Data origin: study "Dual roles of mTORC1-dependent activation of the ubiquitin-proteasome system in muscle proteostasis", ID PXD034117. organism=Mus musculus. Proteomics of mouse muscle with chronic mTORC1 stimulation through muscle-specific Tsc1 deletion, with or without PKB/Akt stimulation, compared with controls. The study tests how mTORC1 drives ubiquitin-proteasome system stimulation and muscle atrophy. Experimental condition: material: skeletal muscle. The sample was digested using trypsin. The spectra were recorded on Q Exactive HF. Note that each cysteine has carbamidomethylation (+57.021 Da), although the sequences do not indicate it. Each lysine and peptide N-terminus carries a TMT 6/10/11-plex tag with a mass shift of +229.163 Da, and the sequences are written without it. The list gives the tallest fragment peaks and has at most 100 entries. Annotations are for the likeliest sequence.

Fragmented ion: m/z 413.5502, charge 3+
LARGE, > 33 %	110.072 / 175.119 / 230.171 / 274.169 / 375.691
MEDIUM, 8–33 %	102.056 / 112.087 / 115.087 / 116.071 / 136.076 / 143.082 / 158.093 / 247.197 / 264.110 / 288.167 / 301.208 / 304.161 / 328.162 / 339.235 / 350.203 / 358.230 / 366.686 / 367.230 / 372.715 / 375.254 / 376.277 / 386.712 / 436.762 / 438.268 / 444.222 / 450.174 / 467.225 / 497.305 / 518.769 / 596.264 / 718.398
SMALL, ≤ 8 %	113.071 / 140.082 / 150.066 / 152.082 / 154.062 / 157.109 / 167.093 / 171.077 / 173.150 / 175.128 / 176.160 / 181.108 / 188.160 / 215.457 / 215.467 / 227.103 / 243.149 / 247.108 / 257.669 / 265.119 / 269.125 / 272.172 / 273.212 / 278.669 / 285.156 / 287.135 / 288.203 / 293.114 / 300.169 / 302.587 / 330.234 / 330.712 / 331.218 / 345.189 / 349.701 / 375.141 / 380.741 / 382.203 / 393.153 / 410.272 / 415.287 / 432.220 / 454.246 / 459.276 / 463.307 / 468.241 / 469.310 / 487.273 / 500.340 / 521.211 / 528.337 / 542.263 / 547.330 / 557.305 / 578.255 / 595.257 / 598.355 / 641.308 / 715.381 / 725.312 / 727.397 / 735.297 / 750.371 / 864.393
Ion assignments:
y(1): 175.119
y(2): 304.161
y(3): 467.225
y(4): 596.264
y(5): 725.312
b(1): 358.230
b(2)++: 257.669
b(4)++: 386.712
b(5)++: 468.241
y(1)-H2O: 157.109
y(1)-NH3: 158.093
y(2)-NH3: 287.135
y(4)-H2O: 578.255
y(6)-NH3: 864.393
b(2)-NH3: 497.305
a(1): 330.234
imm E: 102.056
imm R-NH3: 112.087
imm Y: 136.076
cleaved tag: 230.171
Match: QREEYER (99%)
Bond coverage: 6 of 6; Protein match: Nucleoprotein TPR (Tpr, F6ZDS4); Species: Mus musculus; Neutral mass: 1237.629 Da; Stretches of unproven order: none